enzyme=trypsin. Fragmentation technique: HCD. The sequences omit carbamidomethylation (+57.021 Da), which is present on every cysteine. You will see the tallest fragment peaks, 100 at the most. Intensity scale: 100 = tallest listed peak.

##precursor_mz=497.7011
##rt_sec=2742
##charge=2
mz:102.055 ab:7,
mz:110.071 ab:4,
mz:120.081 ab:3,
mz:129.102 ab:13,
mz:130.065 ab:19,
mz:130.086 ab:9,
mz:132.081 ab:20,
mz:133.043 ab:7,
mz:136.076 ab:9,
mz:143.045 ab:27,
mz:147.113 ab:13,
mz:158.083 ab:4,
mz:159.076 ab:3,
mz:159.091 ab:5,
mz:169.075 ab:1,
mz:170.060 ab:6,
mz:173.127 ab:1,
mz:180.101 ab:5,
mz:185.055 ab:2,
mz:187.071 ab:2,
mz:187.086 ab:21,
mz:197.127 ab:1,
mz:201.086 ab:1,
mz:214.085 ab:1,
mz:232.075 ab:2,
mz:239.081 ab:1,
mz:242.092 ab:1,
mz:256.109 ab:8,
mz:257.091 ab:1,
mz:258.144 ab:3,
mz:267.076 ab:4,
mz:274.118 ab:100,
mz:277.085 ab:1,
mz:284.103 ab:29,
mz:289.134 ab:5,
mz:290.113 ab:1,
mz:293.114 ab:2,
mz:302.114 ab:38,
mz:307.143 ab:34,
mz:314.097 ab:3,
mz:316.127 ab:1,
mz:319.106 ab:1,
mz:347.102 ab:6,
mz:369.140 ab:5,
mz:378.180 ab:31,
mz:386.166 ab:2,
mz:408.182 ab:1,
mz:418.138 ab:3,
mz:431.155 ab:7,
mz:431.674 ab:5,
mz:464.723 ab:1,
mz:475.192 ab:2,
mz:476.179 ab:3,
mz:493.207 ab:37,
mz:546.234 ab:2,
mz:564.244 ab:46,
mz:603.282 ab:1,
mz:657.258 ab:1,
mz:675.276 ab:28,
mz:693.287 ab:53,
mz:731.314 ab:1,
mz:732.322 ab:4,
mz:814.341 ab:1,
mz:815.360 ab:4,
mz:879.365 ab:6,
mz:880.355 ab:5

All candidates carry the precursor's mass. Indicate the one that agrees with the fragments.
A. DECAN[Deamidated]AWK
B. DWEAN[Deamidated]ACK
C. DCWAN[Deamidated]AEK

B, which is DWEAN[Deamidated]ACK. Match counts for b and y ions: 2 for A, 9 for B and 2 for C.

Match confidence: 99%
What each peak is: y1 = 147.113; y2 = 307.143; y3 = 378.180; y4 = 493.207; y5 = 564.244; y6 = 693.287; y7 = 879.365; b2 = 302.114; b3 = 431.155; y1-H2O = 129.102; y1-NH3 = 130.086; y2-H2O = 289.134; y2-NH3 = 290.113; y4-NH3 = 476.179; y6-H2O = 675.276; y7-NH3++ = 431.674; b2-H2O = 284.103; a2 = 274.118; internal-AN[Deamidated]-CO = 159.076; internal-AN[Deamidated] = 187.071; internal-EA = 201.086; internal-AC = 232.075; internal-WE = 316.127; internal-N[Deamidated]AC = 347.102; internal-AN[Deamidated]AC = 418.138; imm. E = 102.055; imm. C(cam) = 133.043; imm. W = 159.091